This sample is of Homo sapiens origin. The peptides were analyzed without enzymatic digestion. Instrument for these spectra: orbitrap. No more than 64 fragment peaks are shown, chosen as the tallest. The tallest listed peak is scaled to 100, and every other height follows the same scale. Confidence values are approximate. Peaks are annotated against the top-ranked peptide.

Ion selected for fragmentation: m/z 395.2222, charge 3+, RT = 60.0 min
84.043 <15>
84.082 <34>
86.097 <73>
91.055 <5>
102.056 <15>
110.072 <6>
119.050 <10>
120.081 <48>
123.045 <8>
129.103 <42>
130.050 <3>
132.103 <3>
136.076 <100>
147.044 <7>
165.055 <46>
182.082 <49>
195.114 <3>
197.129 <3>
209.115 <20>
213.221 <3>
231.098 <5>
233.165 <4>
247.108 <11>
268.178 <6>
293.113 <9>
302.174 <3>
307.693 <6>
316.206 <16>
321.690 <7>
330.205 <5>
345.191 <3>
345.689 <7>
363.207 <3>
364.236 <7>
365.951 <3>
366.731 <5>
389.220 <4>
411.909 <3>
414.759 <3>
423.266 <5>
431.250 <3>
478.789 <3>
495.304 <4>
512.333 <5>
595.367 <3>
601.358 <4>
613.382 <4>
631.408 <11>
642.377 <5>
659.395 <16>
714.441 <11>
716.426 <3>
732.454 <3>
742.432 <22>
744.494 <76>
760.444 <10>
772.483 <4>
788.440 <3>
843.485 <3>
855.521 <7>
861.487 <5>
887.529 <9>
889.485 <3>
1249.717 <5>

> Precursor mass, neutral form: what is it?
Take the m/z, subtract 1.00728, multiply what remains by 3, and you get 1182.645 Da.

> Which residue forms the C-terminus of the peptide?
Tyrosine, symbol Y.

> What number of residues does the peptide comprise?
Residue count: 9.

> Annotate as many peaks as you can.
182.082 y1
512.333 b4
659.395 b5
330.205 b5(2+)
772.483 b6
293.113 y2-H2O
268.178 b2-NH3
495.304 b4-NH3
642.377 b5-NH3
321.690 b5-NH3(2+)
855.521 b7-H2O
631.408 a5
744.494 a6
389.220 prec-H2O(3+)
231.098 internal-TE
84.043 Imm-E-H2O
84.082 Imm-K-NH3
86.097 Imm-L/I
102.056 Imm-E
120.081 Imm-F
136.076 Imm-Y

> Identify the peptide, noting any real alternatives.
KRLNFITEY
Posterior probability: 99%
Lower-ranked matches: none in contention

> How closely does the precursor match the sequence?
The theoretical m/z is 395.2205, which gives an error of +4.3 ppm.

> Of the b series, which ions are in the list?
b4, b5 and b6.

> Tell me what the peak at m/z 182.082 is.
The peak at m/z 182.082 is y1: the last residue (Y), charge 1+.

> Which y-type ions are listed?
y1.